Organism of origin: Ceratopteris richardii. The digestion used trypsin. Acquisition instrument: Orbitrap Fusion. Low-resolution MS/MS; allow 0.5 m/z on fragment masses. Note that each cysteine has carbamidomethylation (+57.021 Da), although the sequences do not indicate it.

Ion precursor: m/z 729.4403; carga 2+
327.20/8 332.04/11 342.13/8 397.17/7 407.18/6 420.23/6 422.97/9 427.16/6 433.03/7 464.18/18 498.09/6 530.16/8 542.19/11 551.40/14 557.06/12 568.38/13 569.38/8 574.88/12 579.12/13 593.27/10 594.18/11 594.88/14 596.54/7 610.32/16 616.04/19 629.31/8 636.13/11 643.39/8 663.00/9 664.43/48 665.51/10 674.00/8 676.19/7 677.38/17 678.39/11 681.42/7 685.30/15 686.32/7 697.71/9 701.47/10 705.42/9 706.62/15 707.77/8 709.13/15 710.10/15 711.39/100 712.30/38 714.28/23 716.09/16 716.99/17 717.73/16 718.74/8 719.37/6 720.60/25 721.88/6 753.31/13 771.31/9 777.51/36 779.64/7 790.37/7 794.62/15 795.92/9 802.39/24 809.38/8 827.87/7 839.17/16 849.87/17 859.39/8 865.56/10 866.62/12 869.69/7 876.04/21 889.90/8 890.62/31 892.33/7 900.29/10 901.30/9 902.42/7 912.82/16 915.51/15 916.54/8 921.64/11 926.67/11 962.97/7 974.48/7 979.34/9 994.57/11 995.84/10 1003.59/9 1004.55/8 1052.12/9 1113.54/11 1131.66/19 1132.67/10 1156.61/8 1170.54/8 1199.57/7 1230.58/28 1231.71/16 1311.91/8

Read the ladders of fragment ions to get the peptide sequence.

Precursor m/z = 729.4403, charge = 2+, neutral mass = 1456.866 Da.

Here is the y series, read from the C-terminus and starting from water plus a proton (19.018):
y(n) 407.18: +388.16 = an unread stretch
y(n) 464.18: +57.00 = G
y(n) 593.27: +129.09 = E
y(n) 664.43: +71.16 = A
y(n) 777.51: +113.08 = L/I
y(n) 890.62: +113.11 = L/I
y(n) 1003.59: +112.97 = L/I
y(n) 1131.66: +128.07 = K/Q
How far from the last y ion to MH+? 326.21 = perhaps Y + Y

b ladder as read from the N-terminus, with a proton (1.007) as the base:
b(n) 327.20: +326.19 = perhaps Y + Y
b(n) 568.38: +241.18 = a gap that could be K/Q + L/I
b(n) 681.42: +113.04 = L/I
b(n) 794.62: +113.20 = L/I
b(n) 865.56: +70.94 = A
b(n) 994.57: +129.01 = E
b(n) 1311.91: +317.34 = a gap that could be M + W
Between the last b ion and the whole peptide (MH+ - H2O): 127.95 = K/Q

From b 1311.91, y 407.18 and the neutral mass: 260.21 = a gap that could be E + M, or F + L/I, or L/I + M(+15.99), or P + Y

Sequence with mass gaps: (326.19 Da)(K/Q)LLLAEG(260.21 Da)(K/Q). Any L could be I.

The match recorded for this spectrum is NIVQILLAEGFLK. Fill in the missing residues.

326.19 Da is NIV, whose residues add up to 326.195.
260.21 Da is FL, whose residues add up to 260.152.
The whole peptide comes to 1456.865 Da, against 1456.866 measured.

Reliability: 99%
Matched peaks:
327.20  b3
407.18  y3
464.18  y4
551.40  b5-NH3
568.38  b5
593.27  y5
616.04  y11²⁺
664.43  y6
665.51  y6 iso1
681.42  b6
720.60  p-H2O²⁺
777.51  y7
794.62  b7
865.56  b8
890.62  y8
994.57  b9
1003.59  y9
1131.66  y10
1132.67  y10 iso1
1311.91  b12